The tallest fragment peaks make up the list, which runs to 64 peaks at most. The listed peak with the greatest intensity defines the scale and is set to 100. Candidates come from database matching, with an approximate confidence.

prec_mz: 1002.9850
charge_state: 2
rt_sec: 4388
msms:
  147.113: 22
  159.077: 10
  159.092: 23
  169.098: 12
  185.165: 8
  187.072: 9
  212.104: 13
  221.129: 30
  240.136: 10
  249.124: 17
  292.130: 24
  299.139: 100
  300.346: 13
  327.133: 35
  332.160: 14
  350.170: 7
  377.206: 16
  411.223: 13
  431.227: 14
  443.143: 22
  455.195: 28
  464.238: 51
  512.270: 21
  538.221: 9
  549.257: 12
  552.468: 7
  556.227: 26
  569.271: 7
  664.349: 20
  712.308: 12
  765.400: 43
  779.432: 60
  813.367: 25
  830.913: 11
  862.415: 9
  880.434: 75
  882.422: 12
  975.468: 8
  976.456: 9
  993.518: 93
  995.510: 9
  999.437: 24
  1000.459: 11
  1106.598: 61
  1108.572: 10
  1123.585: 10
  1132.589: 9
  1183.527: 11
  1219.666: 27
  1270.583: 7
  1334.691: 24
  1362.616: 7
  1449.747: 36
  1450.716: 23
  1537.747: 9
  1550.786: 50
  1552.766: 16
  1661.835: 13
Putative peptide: YYQTDDLLLDTSISTEK (confidence 99%)
Mods: none
Formula: C88H137N19O34
Calculated monoisotopic mass: 2003.9575 Da
Mass error: -1.0 ppm
Bond coverage: 13 of 16
Taxon: Plasmodium falciparum
Neutral mass: 2003.955 Da
Residues the ladder does not order: S12-I13, T15-E16
Ions assigned: y1 (147.11), y3 (377.21), y4 (464.24), y6 (664.35), y7 (765.40), y8 (880.43), y9 (993.52), y10 (1106.60), y11 (1219.67), y12 (1334.69), y13 (1449.75), y14 (1550.79), b2 (327.13), b3 (455.20), y8-H2O (862.42), y15-NH3 (1661.84), y15-H2O 2+ (830.91), b4-H2O (538.22), a2 (299.14), internal YQ (292.13)

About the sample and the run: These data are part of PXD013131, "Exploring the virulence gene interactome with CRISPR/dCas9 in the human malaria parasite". Sample from Plasmodium falciparum 3D7. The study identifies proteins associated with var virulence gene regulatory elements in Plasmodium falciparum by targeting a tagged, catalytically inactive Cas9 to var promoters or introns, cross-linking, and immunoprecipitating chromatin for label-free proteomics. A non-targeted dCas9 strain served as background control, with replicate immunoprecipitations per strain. Formaldehyde cross-linked ring-stage parasites, nuclear chromatin sonicated, anti-HA immunoprecipitation of dCas9-3HA, on-bead trypsin/LysC digestion, C18 StageTip desalting; nanoLC-MS/MS data-dependent label-free on Q Exactive HF-X. Sample details: strain: 3D7. enzyme=trypsin. Fragmentation by HCD; spectra measured on Q Exactive HF-X.